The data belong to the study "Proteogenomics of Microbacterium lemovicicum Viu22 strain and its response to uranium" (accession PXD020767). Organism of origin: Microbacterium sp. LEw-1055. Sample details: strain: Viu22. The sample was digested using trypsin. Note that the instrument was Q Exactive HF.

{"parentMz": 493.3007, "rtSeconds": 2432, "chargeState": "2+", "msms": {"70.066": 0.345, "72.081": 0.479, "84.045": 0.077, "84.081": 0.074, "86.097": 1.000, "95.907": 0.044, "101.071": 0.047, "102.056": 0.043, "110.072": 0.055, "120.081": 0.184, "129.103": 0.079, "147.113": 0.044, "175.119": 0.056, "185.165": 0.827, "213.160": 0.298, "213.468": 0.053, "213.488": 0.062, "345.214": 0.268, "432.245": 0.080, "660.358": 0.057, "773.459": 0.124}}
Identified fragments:
147.113,y1 +K
345.214,y3 +PT
432.245,y4 +S
660.358,y6 +VE
213.160,b2 +LV
129.103,y1-H2O
185.165,a2
70.066,immonium P
72.081,immonium V
84.045,immonium E-H2O
84.081,immonium K-NH3
86.097,immonium L/I
102.056,immonium E
ID: LVIVESPTK
Posterior probability: 0.99
Mods: none
Elemental formula: C45H80N10O14
Calculated monoisotopic mass: 984.5855 Da
Share of listed intensity explained: 85%
Cleavages seen: 5 of 8
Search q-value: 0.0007
Order not fixed by the main ion series: L1-V2, V4-E5, P7-T8